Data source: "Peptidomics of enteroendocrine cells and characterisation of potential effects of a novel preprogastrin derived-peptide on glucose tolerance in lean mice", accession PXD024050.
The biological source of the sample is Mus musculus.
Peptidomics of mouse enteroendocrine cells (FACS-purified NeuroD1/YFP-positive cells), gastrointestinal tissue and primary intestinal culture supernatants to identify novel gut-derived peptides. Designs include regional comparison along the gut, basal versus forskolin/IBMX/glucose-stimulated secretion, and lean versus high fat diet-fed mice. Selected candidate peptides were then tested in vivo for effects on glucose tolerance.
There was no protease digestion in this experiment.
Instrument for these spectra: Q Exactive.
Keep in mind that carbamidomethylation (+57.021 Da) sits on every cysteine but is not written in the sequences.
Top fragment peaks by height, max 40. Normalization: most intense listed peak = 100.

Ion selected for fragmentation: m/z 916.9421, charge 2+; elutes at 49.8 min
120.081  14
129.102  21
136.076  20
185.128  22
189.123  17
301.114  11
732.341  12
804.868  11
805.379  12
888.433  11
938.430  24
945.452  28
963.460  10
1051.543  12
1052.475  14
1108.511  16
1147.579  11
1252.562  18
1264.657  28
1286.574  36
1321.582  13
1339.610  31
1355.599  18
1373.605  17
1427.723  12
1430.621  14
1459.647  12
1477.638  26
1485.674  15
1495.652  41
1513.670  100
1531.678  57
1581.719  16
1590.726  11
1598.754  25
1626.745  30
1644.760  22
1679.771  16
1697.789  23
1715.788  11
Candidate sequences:
#1 SSSGSYGGVRGGSFSGTLAV, 99%
PTMs: none
Formula: C77H121N23O29
Calculated monoisotopic mass: 1831.8701 Da
Precursor mass error: -0.2 ppm
Share of listed intensity explained: 58%
Cleavages seen: 11 of 19
Source protein: Keratin, type I cytoskeletal 19 (Krt19, P19001)
Residues whose order the peaks leave open: S1-S5, G7-V9, S13-F14
Labelled peaks: 189.123 = y(2), 1051.543 = y(11), 1264.657 = y(14), 1427.723 = y(15), 938.430 = b(10), 1052.475 = b(12), 1286.574 = b(14), 1373.605 = b(15), 1430.621 = b(16), 1531.678 = b(17), 1644.760 = b(18), 1715.788 = b(19), 301.114 = b(4)-H2O, 1355.599 = b(15)-H2O, 1513.670 = b(17)-H2O, 1626.745 = b(18)-H2O, 1697.789 = b(19)-H2O, 185.128 = internal-LA, 120.081 = imm(F), 136.076 = imm(Y)